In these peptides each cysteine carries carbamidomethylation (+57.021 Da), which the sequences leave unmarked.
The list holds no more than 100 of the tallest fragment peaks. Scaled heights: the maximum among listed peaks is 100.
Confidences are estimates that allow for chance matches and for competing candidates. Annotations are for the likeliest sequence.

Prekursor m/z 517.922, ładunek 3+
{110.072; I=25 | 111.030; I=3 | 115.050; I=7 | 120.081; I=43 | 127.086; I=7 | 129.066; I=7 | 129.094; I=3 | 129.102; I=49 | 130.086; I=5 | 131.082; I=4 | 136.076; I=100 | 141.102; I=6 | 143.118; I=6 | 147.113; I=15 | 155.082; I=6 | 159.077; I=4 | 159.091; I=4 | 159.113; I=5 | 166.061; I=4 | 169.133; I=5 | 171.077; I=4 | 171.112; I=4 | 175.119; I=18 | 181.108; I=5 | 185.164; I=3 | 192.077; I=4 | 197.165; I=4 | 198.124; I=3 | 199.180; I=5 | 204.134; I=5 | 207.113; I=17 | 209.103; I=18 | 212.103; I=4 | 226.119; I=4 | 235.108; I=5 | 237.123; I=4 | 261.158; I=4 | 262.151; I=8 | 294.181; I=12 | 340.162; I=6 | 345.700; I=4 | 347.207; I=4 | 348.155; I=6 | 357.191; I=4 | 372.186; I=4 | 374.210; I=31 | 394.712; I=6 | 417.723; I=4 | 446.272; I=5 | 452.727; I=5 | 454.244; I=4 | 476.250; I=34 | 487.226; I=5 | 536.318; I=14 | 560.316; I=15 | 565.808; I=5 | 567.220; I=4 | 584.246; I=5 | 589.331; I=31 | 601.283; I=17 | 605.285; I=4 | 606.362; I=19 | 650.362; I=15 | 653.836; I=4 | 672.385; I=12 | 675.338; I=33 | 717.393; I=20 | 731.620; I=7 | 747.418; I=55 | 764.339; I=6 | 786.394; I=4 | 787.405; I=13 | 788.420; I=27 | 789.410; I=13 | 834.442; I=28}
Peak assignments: y1+ (147.113); y2+ (204.134); y3+ (446.272); y4+ (560.316); y5+ (675.338); y6+ (788.420); y6++ (394.712); y7++ (476.250); b2+ (212.103); b3+ (340.162); b6+ (764.339); y1-H2O+ (129.102); y1-NH3+ (130.086); b5-NH3+ (584.246); imm(F) (120.081); imm(Y) (136.076)
Top candidate: NPQNFYLDNK[+114.0429]GK (99%)
Formula: C68H102N20O22 | Theoretical neutral mass: 1550.7478 Da | Explained intensity: 39% | Bond coverage: 9 of 11 | Source protein: Amyloid beta A4 precursor protein-binding family B member 1-interacting protein (Apbb1ip, Q8R5A3) | Organism: Mus musculus | Residues whose order the peaks leave open: N1-P2, N4-F5

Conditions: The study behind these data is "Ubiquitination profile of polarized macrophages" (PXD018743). The biological source of the sample is Mus musculus. Conditions of this sample: material: macrophages; treatment: interleukin-4; extract: K-ε-GG ubiquitin remnant peptide enrichment. The digesting enzyme was trypsin. Measured on Q Exactive (HCD).